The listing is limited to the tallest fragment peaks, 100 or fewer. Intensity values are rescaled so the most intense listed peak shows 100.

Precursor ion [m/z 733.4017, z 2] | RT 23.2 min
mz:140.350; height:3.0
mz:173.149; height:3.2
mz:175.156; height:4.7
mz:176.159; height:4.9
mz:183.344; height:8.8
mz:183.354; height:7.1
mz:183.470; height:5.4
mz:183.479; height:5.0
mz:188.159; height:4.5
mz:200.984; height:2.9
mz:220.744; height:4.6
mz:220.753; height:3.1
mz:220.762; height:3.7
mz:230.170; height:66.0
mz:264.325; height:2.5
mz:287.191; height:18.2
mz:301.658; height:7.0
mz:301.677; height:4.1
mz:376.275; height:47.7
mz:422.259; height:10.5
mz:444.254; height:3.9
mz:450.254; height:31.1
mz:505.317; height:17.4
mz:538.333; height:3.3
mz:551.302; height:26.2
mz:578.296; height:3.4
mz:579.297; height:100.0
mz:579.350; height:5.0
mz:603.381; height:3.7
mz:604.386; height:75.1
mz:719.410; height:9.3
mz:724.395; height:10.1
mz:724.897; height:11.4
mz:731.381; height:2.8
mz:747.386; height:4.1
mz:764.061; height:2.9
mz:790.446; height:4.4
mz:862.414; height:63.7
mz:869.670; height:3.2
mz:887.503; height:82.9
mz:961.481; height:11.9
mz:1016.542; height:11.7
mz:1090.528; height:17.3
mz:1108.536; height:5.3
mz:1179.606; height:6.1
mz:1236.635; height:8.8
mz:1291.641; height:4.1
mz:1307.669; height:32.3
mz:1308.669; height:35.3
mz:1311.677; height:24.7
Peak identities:
230.170 whole tag
287.191 b1
376.275 y1
422.259 a2
444.254 y6^2
450.254 b2
505.317 y2
551.302 a3
579.297 b3
604.386 y3
719.410 y4
724.395 precursor-H2O^2
724.897 precursor-H2O^2 13C
747.386 b5
790.446 y5
862.414 b6
887.503 y6
961.481 b7
1016.542 y7
1090.528 b8
1179.606 y8
Assignment: (tmt)-GYEPADVEK(tmt)
Chance of being right: 99%
Share of listed intensity explained: 75%
Bond coverage: 8 of 8
Order not shown by the fragments: none

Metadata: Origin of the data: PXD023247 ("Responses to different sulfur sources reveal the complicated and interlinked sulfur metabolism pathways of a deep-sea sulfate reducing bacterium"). The sample was obtained from Oceanidesulfovibrio marinus. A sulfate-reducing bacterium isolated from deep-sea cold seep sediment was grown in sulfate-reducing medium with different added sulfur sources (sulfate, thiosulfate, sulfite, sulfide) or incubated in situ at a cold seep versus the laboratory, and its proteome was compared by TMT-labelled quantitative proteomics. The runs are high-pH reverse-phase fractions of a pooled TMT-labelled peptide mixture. Sample details: run type: fraction series; strain: CS1; material: cells. Protein digestion was performed with trypsin. MS instrument: Q Exactive Plus | fragmentation: HCD.